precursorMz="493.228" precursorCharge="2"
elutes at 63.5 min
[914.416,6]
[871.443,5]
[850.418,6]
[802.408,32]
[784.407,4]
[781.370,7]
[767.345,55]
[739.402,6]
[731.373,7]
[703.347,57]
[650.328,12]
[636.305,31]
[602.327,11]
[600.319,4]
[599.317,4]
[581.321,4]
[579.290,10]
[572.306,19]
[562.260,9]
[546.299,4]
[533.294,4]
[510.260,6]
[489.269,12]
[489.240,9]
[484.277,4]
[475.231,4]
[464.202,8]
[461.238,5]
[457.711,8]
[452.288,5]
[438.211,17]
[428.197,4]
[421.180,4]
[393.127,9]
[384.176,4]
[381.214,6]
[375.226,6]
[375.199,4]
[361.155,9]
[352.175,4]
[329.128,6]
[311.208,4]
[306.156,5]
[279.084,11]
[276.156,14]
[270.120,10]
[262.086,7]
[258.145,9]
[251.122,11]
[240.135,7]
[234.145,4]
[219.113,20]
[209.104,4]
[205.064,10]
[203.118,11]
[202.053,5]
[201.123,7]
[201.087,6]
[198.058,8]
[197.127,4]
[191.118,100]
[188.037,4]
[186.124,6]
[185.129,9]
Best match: AFMM[Oxidation]NVEK (99%)
Modified residues: oxidation on M4; Theoretical neutral mass: 984.4409 Da; Source protein: Uncharacterized protein (CT2046, Q8KAV5); Protein's organism: Chlorobaculum tepidum
Peak assignments: 191.118 = a2+, 703.347 = y6-CH4SO+, 767.345 = y6+, 636.305 = y5+, 219.113 = b2+, 572.306 = y5-CH4SO+, 276.156 = y2+, 489.269 = y4+, 393.127 = internal MM[Oxidation]N, 361.155 = internal M[Oxidation]NV, 258.145 = y2-H2O+, 457.711 = y7++, 375.226 = y3+, 850.418 = y7-CH4SO+, 914.416 = y7+, 384.176 = y6++, 352.175 = y6-CH4SO++

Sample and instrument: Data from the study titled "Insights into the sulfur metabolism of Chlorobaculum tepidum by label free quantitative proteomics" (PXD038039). Organism(s): Chlorobaculum tepidum TLS. The proteins underwent trypsin digestion. MS2 fragmentation method: HCD.